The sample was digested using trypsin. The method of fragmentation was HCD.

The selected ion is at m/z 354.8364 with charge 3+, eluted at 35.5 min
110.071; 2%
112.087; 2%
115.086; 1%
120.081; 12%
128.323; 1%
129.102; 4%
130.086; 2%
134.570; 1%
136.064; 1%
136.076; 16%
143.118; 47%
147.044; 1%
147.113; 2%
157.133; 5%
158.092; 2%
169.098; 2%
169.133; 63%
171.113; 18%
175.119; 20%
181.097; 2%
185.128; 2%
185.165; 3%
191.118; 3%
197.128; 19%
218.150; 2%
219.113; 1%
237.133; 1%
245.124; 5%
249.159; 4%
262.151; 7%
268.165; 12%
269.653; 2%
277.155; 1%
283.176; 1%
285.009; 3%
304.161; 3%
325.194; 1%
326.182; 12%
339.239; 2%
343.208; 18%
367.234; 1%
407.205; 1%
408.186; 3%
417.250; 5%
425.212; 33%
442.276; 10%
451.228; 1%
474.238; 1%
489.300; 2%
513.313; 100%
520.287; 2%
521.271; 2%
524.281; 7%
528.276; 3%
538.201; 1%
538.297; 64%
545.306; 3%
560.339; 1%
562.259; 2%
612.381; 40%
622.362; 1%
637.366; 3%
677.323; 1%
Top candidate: DNRPEFER (90%)
Mods: none
Calculated mass: 1061.4890 Da
Mass error: -1.6 ppm
Intensity explained: 7%
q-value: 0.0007
Measured neutral mass: 1061.487 Da
Residues whose order the peaks leave open: N2-R3, P4-E5
Assigned peaks:
110.071; 2% unknown
112.087; 2% imm R-NH3
115.086; 1% unknown
120.081; 12% imm F
128.323; 1% unknown
129.102; 4% unknown
130.086; 2% unknown
134.570; 1% unknown
136.064; 1% unknown
136.076; 16% unknown
143.118; 47% unknown
147.044; 1% unknown
147.113; 2% unknown
157.133; 5% unknown
158.092; 2% y1-NH3
169.098; 2% unknown
169.133; 63% unknown
171.113; 18% unknown
175.119; 20% y1
181.097; 2% unknown
185.128; 2% unknown
185.165; 3% unknown
191.118; 3% unknown
197.128; 19% unknown
218.150; 2% unknown
219.113; 1% unknown
237.133; 1% unknown
245.124; 5% unknown
249.159; 4% unknown
262.151; 7% unknown
268.165; 12% unknown
269.653; 2% unknown
277.155; 1% unknown
283.176; 1% unknown
285.009; 3% unknown
304.161; 3% y2
325.194; 1% unknown
326.182; 12% unknown
339.239; 2% unknown
343.208; 18% unknown
367.234; 1% unknown
407.205; 1% unknown
408.186; 3% unknown
417.250; 5% unknown
425.212; 33% unknown
442.276; 10% unknown
451.228; 1% y3
474.238; 1% y7 2+
489.300; 2% unknown
513.313; 100% unknown
520.287; 2% unknown
521.271; 2% unknown
524.281; 7% unknown
528.276; 3% unknown
538.201; 1% unknown
538.297; 64% unknown
545.306; 3% unknown
560.339; 1% unknown
562.259; 2% y4-H2O
612.381; 40% unknown
622.362; 1% unknown
637.366; 3% unknown
677.323; 1% y5